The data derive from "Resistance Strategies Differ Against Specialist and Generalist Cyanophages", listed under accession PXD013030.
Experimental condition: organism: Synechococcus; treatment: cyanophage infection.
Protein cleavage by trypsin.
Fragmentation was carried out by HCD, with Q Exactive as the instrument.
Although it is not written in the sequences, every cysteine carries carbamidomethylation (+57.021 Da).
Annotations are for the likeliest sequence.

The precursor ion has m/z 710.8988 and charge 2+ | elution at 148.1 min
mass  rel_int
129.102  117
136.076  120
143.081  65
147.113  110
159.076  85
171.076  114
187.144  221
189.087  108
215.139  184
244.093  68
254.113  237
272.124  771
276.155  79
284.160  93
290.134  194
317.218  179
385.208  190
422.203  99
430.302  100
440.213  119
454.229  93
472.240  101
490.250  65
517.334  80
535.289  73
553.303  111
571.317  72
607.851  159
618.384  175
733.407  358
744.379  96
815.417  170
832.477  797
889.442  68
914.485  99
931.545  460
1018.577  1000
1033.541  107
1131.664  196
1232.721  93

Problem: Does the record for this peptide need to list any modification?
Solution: None to report.

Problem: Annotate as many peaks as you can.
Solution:
ion	m/z
y10	1018.577
y8	832.477
b3-H2O	272.124
y9	931.545
y7	733.407
internal TL-CO	187.144
y11	1131.664
b3	290.134
b4-H2O	385.208
internal TL	215.139
y3	317.218
y6	618.384
y12-H2O^2	607.851
y1-H2O	129.102
b2-H2O	171.076
y1	147.113
b2	189.087
b5-H2O	472.240
y4	430.302
y5	517.334
b5	490.250

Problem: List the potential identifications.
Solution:
  STTLSVVDTSIGIK (confident)

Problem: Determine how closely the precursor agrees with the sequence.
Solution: Expected m/z 710.8983; deviation +0.7 ppm.

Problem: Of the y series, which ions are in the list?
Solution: y1, y3, y4, y5, y6, y7, y8, y9, y10 and y11.

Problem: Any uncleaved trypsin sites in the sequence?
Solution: Zero missed sites.

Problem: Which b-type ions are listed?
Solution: b2, b3 and b5.